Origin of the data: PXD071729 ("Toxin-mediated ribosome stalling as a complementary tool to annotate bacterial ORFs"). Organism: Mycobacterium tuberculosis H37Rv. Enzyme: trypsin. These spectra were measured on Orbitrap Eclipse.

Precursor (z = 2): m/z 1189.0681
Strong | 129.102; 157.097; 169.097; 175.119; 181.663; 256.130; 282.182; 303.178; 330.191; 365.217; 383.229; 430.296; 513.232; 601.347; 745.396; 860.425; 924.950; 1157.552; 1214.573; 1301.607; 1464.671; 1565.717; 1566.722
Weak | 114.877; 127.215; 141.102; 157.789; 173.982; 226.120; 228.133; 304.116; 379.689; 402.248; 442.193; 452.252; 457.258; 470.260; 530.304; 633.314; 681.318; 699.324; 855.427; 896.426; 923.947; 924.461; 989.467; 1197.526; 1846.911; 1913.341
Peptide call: GVASESPALTYSGPAEDGSAQVQR
Posterior probability: 0.99
Could also be: none close
Mass error: +1.0 ppm
Intensity explained: 74%
Protein match: Protein translocase subunit SecA 1 (secA1, P9WGP5)
Protein's organism: Mycobacterium tuberculosis
Observed mass: 2376.122 Da
Annotated peaks: y12 = 1214.573, y7 = 745.396, y13 = 1301.607, y11 = 1157.552, y14 = 1464.671, y15 iso1 = 1566.722, y8 = 860.425, y15 = 1565.717, y2 = 303.178, y1 = 175.119, internal-PA = 169.097, internal-PAL = 282.182, a2 = 129.102, y5 = 601.347, internal-SPA = 256.130, b2 = 157.097, internal-PALT = 383.229, b6-H2O = 513.232, b8 = 699.324, y4 = 530.304, y18 = 1846.911, y3 = 402.248, y9 = 989.467, y18++ = 923.947, internal-SES = 304.116, b8-H2O = 681.318, b3 = 228.133, internal-PA-CO = 141.102, internal-GPA = 226.120